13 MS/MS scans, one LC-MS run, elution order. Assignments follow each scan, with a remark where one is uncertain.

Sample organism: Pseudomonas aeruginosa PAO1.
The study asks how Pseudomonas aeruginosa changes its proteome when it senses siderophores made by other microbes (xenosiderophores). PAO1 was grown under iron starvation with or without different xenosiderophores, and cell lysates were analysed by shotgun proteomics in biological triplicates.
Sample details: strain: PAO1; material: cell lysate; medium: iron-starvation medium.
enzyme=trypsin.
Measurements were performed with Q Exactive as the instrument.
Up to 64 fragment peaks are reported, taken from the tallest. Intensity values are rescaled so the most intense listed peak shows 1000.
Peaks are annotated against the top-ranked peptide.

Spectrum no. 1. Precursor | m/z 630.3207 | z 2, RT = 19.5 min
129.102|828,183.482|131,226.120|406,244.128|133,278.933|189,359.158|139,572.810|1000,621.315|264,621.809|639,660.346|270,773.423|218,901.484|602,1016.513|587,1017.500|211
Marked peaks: 660.346 y6 | 773.423 y7 | 901.484 y8 | 1016.513 y9 | 572.810 y10++ | 244.128 b2 | 359.158 b3 | 129.102 y1-H2O | 226.120 b2-H2O | 621.315 parent-H2O++ | 621.809 parent-NH3++
Top hit: DKDQINRGGEK
Certainty: very strong, 99%
Precursor error: +0.2 ppm | Protein's organism: Pseudomonas aeruginosa | Neutral mass: 1258.627 Da

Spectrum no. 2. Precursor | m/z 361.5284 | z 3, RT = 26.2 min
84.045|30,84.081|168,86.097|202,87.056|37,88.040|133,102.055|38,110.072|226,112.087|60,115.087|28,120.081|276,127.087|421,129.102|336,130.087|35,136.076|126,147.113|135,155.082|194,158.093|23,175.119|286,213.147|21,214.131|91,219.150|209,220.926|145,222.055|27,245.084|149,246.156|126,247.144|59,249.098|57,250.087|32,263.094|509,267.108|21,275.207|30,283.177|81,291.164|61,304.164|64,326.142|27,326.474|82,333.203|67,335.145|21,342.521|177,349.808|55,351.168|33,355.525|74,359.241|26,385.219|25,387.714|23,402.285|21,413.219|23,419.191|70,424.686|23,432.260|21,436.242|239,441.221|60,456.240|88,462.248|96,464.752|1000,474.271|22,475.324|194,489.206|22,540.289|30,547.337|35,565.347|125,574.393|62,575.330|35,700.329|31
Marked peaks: 175.119 y1 | 432.260 y4 | 387.714 y7++ | 436.242 y8++ | 291.164 y8+++ | 464.752 y9++ | 342.521 y10+++ | 155.082 b2 | 158.093 y1-NH3 | 456.240 y9-NH3++ | 127.087 a2 | 355.525 parent-H2O+++ | 84.045 immonium E-H2O | 102.055 immonium E | 112.087 immonium R-NH3
Top hit: GPGPGRESAVR
Certainty: very strong, 99%
Precursor error: +0.5 ppm | Protein's organism: Pseudomonas aeruginosa | Neutral mass: 1081.563 Da

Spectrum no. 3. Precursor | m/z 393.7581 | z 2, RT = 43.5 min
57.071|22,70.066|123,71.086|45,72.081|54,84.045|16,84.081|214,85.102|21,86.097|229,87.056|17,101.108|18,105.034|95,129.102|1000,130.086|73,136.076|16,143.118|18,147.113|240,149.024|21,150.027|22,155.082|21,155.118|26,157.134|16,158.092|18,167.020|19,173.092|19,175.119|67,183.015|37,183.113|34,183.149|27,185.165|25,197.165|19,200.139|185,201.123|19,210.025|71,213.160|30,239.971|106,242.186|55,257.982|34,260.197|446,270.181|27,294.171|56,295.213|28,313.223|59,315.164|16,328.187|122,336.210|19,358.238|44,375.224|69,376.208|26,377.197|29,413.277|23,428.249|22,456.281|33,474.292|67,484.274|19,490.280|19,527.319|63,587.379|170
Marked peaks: 147.113 y1 | 260.197 y2 | 375.224 y3 | 474.292 y4 | 587.379 y5 | 358.238 y6++ | 200.139 b2 | 313.223 b3 | 527.319 b5 | 129.102 y1-H2O | 130.086 y1-NH3 | 242.186 y2-H2O | 456.281 y4-H2O | 183.113 b2-NH3 | 295.213 b3-H2O | 185.165 int IV-CO | 213.160 int IV | 328.187 int IVD | 72.081 immonium V | 84.081 immonium K-NH3 | 86.097 immonium L/I | 101.108 immonium K
Top hit: AKIVDIK
Certainty: strong, 90%
Precursor error: +0.7 ppm | Neutral mass: 785.502 Da

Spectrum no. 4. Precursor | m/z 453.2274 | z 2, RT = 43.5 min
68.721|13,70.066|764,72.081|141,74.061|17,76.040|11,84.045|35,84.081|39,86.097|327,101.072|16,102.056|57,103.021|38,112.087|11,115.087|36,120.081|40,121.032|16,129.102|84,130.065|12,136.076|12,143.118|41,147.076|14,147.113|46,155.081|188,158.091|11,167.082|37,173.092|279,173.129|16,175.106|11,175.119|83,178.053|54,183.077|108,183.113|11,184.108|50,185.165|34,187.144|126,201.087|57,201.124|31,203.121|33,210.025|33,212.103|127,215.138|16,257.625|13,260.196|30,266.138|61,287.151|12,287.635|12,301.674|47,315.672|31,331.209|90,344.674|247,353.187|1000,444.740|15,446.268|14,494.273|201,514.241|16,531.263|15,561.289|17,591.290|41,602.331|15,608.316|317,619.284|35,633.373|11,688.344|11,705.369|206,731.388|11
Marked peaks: 76.040 y1 | 175.106 y2 | 331.209 y3 | 494.273 y4 | 608.316 y5 | 705.369 y6 | 353.187 y6++ | 201.087 b2 | 591.290 y5-NH3 | 688.344 y6-NH3 | 344.674 y6-NH3++ | 183.077 b2-H2O | 102.056 a1 | 173.092 a2 | 184.108 int PN-CO | 212.103 int PN | 70.066 immonium P | 72.081 immonium V | 84.045 immonium E-H2O | 112.087 immonium R-NH3 | 136.076 immonium Y
Top hit: EAPNYRVG
Certainty: very strong, 99%
Precursor error: -0.0 ppm | Protein's organism: Pseudomonas aeruginosa | Neutral mass: 904.440 Da

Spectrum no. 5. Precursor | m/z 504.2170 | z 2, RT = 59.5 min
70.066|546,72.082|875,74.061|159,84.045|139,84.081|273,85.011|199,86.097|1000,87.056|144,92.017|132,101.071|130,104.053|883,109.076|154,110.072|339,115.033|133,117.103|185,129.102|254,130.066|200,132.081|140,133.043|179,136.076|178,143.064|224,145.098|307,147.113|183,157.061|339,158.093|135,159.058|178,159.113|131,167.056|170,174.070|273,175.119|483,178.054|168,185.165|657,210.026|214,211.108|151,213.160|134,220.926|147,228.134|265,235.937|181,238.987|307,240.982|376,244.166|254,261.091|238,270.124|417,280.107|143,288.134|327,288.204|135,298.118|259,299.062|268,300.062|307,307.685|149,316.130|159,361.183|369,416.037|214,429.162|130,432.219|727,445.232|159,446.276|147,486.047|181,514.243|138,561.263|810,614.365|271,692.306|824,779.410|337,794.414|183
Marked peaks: 175.119 y1 | 361.183 y3 | 432.219 y4 | 561.263 y5 | 692.306 y6 | 316.130 b2 | 158.093 y1-NH3 | 298.118 b2-H2O | 429.162 b3-H2O | 288.134 a2 | 84.045 immonium E-H2O | 104.053 immonium M
Top hit: EWMEAGER
Certainty: very strong, 99%
Precursor error: +1.6 ppm | Protein's organism: Pseudomonas aeruginosa | Neutral mass: 1006.419 Da

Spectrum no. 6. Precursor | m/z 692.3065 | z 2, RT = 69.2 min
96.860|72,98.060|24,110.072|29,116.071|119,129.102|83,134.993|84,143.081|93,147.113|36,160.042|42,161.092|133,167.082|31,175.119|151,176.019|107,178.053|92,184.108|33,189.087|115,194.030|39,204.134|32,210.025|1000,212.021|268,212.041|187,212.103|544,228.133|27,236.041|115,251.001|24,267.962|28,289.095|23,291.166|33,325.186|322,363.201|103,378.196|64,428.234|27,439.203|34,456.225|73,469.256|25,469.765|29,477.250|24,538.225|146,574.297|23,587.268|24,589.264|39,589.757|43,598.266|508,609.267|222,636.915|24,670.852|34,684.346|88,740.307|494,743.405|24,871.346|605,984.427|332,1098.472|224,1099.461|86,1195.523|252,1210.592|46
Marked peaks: 147.113 y1 | 204.134 y2 | 291.166 y3 | 378.196 y4 | 538.225 y5 | 609.267 y6 | 740.307 y7 | 871.346 y8 | 984.427 y9 | 1098.472 y10 | 1195.523 y11 | 598.266 y11++ | 189.087 b2 | 129.102 y1-H2O | 589.264 y11-H2O++ | 589.757 y11-NH3++ | 161.092 a2 | 184.108 int PN-CO | 212.103 int PN | 228.133 int NL | 325.186 int PNL | 456.225 int PNLM | 587.268 int PNLMM
Top hit: STPNLMMAC(cam)SSGK
Certainty: very strong, 99%
Precursor error: -0.6 ppm | Protein's organism: Pseudomonas aeruginosa | Neutral mass: 1382.598 Da

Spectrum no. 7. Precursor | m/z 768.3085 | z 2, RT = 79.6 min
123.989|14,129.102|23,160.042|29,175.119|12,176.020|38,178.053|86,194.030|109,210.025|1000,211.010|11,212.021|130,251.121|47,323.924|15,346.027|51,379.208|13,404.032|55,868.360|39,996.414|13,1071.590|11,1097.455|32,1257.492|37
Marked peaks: 175.119 y1 | 379.208 y3 | 868.360 y7 | 996.414 y8 | 1097.455 y9 | 1257.492 y10 | 251.121 a2
Top hit: MFC(cam)TQC(cam)EAEGFR
Certainty: strong, 90%
Precursor error: +1.4 ppm | Protein's organism: Pseudomonas aeruginosa | Neutral mass: 1534.602 Da

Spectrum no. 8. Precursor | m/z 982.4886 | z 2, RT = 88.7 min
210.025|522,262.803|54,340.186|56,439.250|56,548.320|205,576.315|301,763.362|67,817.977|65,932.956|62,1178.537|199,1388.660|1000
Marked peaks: 1178.537 y11 | 1388.660 y13 | 763.362 y14++ | 932.956 y17++ | 439.250 b4 | 576.315 b5 | 548.320 a5 | 340.186 int PLE
Top hit: VPLEHPLGTAESC(cam)MAPVR
Certainty: weak, 60%
Competing matches: another sequence or form - weak, 40%
Neutral mass: 1962.963 Da

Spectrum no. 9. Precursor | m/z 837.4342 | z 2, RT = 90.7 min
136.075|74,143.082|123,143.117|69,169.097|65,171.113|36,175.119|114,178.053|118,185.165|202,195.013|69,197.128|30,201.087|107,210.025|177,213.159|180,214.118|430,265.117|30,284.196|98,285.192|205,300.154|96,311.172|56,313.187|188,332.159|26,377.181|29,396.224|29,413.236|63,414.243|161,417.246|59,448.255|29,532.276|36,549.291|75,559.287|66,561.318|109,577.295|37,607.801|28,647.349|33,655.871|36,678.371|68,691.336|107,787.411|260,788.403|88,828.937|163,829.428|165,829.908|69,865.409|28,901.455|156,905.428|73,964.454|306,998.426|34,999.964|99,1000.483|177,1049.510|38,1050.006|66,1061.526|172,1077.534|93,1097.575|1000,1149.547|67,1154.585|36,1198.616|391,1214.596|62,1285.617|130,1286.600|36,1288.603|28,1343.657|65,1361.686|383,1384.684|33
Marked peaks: 175.119 y1 | 414.243 y4 | 561.318 y5 | 787.411 y7 | 901.455 y8 | 1097.575 y10 | 549.291 y10++ | 1198.616 y11 | 1361.686 y12 | 143.082 b2 | 214.118 b3 | 313.187 b4 | 577.295 b6 | 559.287 b6-H2O | 285.192 a4 | 143.117 int AV-CO | 169.097 int PA | 171.113 int AV | 197.128 int PV | 265.117 int YT | 311.172 int PVN | 136.075 immonium Y
Top hit: AAAVYTPVNPEFPAAR
Certainty: very strong, 99%
Precursor error: -2.1 ppm | Protein's organism: Pseudomonas aeruginosa | Neutral mass: 1672.854 Da
Likely also present: VLAEVAPTSEEVSHGVVDAETQSR [z=3] - 213.159 b2 | 284.196 b3 | 413.236 b4 | 691.336 y6 | 905.428 y8 | 1061.526 y10 | 1285.617 y12 | 1384.684 y13

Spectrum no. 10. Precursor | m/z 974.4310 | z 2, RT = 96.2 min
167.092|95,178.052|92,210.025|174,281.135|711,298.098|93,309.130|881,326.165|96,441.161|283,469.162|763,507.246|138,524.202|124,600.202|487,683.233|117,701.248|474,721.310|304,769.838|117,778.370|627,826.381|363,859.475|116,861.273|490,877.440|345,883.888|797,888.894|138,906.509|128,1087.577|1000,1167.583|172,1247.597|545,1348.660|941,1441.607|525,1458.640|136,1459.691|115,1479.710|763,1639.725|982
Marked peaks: 507.246 y4 | 778.370 y6 | 877.440 y7 | 1087.577 y9 | 1247.597 y10 | 1348.660 y11 | 1479.710 y12 | 1639.725 y13 | 888.894 y14++ | 309.130 b4 | 469.162 b5 | 600.202 b6 | 701.248 b7 | 861.273 b8 | 1441.607 b13 | 721.310 b13++ | 769.838 b14++ | 826.381 b15++ | 883.888 b16++ | 683.233 b7-H2O | 281.135 a4 | 298.098 int HC(cam)
Top hit: GGGHC(cam)MTC(cam)PIVRDPIDY
Certainty: very strong, 99%
Precursor error: +1.9 ppm | Protein's organism: Pseudomonas aeruginosa | Neutral mass: 1946.847 Da

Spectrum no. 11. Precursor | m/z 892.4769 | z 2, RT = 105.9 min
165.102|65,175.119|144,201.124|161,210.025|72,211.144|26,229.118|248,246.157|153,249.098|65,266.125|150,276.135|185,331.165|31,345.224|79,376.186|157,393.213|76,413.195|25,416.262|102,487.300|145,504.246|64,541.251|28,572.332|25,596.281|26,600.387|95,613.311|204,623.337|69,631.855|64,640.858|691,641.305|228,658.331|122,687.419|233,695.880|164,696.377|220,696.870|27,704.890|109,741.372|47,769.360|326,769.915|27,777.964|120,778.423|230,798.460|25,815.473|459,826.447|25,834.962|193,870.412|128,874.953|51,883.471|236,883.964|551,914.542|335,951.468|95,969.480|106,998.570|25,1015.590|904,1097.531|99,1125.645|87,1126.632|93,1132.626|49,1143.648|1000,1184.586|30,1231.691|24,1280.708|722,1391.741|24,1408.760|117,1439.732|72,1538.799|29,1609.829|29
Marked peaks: 175.119 y1 | 246.157 y2 | 345.224 y3 | 416.262 y4 | 487.300 y5 | 600.387 y6 | 687.419 y7 | 815.473 y8 | 914.542 y9 | 1015.590 y10 | 1143.648 y11 | 572.332 y11++ | 1280.708 y12 | 640.858 y12++ | 1408.760 y13 | 704.890 y13++ | 778.423 y14++ | 834.962 y15++ | 229.118 b2 | 376.186 b3 | 504.246 b4 | 641.305 b5 | 769.360 b6 | 870.412 b7 | 969.480 b8 | 1097.531 b9 | 1439.732 b13 | 1538.799 b14 | 1609.829 b15 | 998.570 y10-NH3 | 1125.645 y11-H2O | 1126.632 y11-NH3 | 631.855 y12-H2O++ | 1391.741 y13-NH3 | 695.880 y13-H2O++ | 696.377 y13-NH3++ | 826.447 y15-NH3++ | 951.468 b8-H2O | 201.124 a2 | 613.311 a5 | 741.372 a6 | 883.471 parent-H2O++ | 883.964 parent-NH3++ | 266.125 int QH | 276.135 int FQ | 413.195 int FQH | 541.251 int FQHQ
Top hit: DLFQHQTVQSLAAVAR
Certainty: very strong, 99%
Precursor error: +0.9 ppm | Protein's organism: Pseudomonas aeruginosa | Neutral mass: 1782.939 Da

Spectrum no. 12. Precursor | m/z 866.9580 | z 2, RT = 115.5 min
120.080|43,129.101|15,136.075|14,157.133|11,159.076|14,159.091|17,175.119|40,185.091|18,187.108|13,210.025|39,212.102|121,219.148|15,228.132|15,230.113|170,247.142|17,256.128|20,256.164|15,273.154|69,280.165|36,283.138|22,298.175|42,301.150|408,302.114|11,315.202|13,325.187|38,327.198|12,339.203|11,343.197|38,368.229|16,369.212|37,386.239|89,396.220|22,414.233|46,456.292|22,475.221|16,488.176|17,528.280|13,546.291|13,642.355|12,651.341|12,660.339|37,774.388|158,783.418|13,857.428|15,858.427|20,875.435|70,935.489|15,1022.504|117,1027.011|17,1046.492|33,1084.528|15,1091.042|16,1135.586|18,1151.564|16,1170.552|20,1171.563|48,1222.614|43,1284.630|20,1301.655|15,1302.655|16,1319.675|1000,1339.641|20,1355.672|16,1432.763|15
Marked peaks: 175.119 y1 | 774.388 y7 | 875.435 y8 | 1022.504 y9 | 1135.586 y10 | 1222.614 y11 | 1319.675 y12 | 660.339 y12++ | 1432.763 y13 | 159.076 b2 | 230.113 b3 | 301.150 b4 | 414.233 b5 | 857.428 y8-H2O | 1301.655 y12-H2O | 1302.655 y12-NH3 | 651.341 y12-H2O++ | 212.102 b3-H2O | 283.138 b4-H2O | 396.220 b5-H2O | 273.154 a4 | 386.239 a5 | 185.091 int PS | 256.164 int AAI | 280.165 int IPS-H2O | 298.175 int IPS | 343.197 int SAAI | 369.212 int AIPS | 546.291 int PSLFT | 120.080 immonium F
Top hit: ASAAIPSLFTPVMQGSR
Certainty: very strong, 99%
Precursor error: +2.1 ppm | Protein's organism: Pseudomonas aeruginosa | Neutral mass: 1731.901 Da

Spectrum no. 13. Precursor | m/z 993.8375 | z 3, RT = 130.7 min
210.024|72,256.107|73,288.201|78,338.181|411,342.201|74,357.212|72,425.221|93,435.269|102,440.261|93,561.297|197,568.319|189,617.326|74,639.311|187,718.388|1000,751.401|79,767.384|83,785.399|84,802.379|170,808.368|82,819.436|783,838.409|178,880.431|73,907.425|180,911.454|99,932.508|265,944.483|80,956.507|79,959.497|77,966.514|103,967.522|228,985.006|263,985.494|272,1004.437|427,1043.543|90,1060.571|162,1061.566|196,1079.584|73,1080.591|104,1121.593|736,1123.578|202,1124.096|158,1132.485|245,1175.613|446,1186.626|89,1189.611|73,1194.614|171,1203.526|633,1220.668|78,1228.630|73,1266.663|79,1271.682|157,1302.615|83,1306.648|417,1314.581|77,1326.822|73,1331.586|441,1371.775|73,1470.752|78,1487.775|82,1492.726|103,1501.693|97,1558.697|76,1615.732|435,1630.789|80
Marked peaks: 288.201 y2 | 435.269 y3 | 718.388 y6 | 819.436 y7 | 932.508 y8 | 1060.571 y9 | 1175.613 y10 | 1306.648 y11 | 1492.726 y12 | 342.201 b3 | 1487.775 b14 | 1043.543 y9-NH3 | 1470.752 b14-NH3 | 1061.566 y9 isotope
Top hit: ILDPAKTEVAFNSTWMDQLTPADFIR
Certainty: strong, 90%
Precursor error: +2.0 ppm | Protein's organism: Pseudomonas aeruginosa | Neutral mass: 2978.491 Da
Likely also present: GPQQVAAVFGVLAAGAC(cam)YVPLDIDQPPAR [z=3] - 440.261 y4 | 568.319 y5 | 911.454 y8 | 1121.593 y10 | 1220.668 y11